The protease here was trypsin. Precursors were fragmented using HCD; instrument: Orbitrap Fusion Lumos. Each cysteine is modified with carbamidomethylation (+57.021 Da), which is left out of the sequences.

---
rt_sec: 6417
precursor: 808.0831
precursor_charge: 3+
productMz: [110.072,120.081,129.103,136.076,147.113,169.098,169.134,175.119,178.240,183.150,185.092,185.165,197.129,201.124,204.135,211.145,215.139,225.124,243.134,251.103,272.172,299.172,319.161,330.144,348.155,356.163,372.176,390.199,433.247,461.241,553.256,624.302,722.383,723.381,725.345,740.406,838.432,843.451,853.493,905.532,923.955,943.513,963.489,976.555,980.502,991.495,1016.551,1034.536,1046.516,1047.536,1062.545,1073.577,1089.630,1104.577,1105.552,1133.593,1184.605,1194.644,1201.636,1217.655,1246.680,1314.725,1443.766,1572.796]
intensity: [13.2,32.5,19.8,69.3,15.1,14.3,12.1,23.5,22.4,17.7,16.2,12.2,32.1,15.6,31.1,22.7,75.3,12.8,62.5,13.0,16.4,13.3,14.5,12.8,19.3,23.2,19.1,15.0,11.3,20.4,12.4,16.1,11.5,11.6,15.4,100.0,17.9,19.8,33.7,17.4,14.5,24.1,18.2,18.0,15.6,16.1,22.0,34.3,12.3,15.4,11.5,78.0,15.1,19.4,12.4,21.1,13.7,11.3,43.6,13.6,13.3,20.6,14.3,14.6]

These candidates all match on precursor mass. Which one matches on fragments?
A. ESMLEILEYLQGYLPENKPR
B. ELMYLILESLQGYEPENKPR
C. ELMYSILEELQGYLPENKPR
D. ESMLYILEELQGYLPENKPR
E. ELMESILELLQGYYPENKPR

The answer is C, ELMYSILEELQGYLPENKPR.

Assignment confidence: 0.99
Peaks accounted for:
136.076 immonium Y
175.119 y_1
183.150 internal LP-CO
201.124 internal SI
211.145 internal LP
215.139 a_2
225.124 b_2-H2O
243.134 b_2
251.103 internal YS
272.172 y_2
299.172 internal LQG
356.163 b_3-H2O
372.176 internal LEE
722.383 y_12²⁺
723.381 y_6-NH3
740.406 y_6
843.451 y_14²⁺
853.493 y_7
943.513 y_16²⁺
1016.551 y_8
1073.577 y_9
1184.605 y_10-NH3
1201.636 y_10
1314.725 y_11
1443.766 y_12
1572.796 y_13